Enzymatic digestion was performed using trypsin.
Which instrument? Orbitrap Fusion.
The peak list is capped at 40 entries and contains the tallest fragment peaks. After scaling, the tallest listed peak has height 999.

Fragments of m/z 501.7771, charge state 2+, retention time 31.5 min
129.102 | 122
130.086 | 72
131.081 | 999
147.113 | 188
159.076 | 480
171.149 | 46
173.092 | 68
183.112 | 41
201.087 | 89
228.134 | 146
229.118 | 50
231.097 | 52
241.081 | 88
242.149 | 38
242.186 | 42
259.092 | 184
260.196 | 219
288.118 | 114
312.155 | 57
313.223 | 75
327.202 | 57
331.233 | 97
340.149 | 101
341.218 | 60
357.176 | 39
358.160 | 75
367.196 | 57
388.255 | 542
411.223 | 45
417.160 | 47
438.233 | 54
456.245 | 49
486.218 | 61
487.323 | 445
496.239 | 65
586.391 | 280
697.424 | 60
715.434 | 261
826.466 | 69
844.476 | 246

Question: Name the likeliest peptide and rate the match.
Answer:
* SAEEVVGALK, 99%

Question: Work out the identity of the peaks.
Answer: y1 (147.11) | y2 (260.20) | y3 (331.23) | y4 (388.26) | y5 (487.32) | y6 (586.39) | y7 (715.43) | y8 (844.48) | b2 (159.08) | b3 (288.12) | b4 (417.16) | y1-H2O (129.10) | y1-NH3 (130.09) | y2-H2O (242.19) | y3-H2O (313.22) | y7-H2O (697.42) | y8-H2O (826.47) | a2 (131.08) | internal AE-CO (173.09) | internal AE (201.09) | internal VGA (228.13) | internal EV (229.12) | internal EE-CO (231.10) | internal EE-H2O (241.08) | internal GAL (242.15) | internal EE (259.09) | internal VVGA (327.20) | internal EEV-H2O (340.15) | internal VGAL (341.22) | internal EEV (358.16)

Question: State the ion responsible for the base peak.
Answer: m/z 131.081 is labelled a2, which refers to the first 2 residues (SA), charge 1+, minus CO.

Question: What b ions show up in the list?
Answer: b2, b3 and b4.